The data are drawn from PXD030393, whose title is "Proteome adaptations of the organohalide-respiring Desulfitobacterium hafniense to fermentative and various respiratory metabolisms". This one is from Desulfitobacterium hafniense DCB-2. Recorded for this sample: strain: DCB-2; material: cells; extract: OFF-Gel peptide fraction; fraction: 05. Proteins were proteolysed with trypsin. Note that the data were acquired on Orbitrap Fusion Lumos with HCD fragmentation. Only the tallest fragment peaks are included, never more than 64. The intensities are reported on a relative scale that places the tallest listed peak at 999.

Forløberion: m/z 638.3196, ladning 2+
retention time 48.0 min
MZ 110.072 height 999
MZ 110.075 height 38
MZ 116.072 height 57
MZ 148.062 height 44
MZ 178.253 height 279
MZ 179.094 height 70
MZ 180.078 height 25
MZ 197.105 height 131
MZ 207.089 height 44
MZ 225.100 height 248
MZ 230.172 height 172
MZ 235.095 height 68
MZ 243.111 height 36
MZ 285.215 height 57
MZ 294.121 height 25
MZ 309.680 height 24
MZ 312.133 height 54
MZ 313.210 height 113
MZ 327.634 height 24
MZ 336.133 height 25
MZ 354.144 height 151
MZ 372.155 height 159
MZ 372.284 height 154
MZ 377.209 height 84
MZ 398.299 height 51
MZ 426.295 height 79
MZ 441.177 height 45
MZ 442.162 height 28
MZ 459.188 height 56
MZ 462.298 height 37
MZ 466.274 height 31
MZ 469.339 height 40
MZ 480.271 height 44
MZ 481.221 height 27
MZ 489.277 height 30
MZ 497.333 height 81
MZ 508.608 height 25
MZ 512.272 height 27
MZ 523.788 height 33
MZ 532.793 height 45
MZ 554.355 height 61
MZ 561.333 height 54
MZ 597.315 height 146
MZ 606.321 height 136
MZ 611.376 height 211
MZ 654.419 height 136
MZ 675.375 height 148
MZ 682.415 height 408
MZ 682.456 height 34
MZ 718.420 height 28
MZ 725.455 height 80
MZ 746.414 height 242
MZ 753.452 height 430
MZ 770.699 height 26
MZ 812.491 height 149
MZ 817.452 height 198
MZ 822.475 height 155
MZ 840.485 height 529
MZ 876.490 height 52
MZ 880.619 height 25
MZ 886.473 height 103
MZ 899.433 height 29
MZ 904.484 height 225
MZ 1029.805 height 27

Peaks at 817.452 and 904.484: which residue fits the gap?
The two peaks differ by 87.032; this matches serine (S), residue mass 87.032.

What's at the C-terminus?
It is glutamate (E).

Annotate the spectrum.
148.062: y1 | 235.095: y2 | 372.155: y3 | 459.188: y4 | 899.433: y10 | 377.209: b1 | 561.333: b3 | 675.375: b5 | 746.414: b6 | 817.452: b7 | 904.484: b8 | 354.144: y3-H2O | 441.177: y4-H2O | 426.295: b2-CH4SO | 497.333: b3-CH4SO | 554.355: b4-CH4SO | 611.376: b5-CH4SO | 682.415: b6-CH4SO | 753.452: b7-CH4SO | 840.485: b8-CH4SO | 886.473: b8-H2O | 512.272: b9-H2O++ | 462.298: a2 | 718.420: a6 | 876.490: a8 | 606.321: precursor-CH4SO++ | 294.121: int SHS-H2O | 312.133: int SHS | 110.072: immonium H | 230.172: tag ion

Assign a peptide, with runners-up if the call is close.
#1 (+229.16)-M(+15.99)IAGGAASHSE (prob. 99%)

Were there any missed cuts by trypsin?
No.

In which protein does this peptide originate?
Carbon monoxide dehydrogenase (Dhaf_2798, B8FXA3), residues 105 to 115.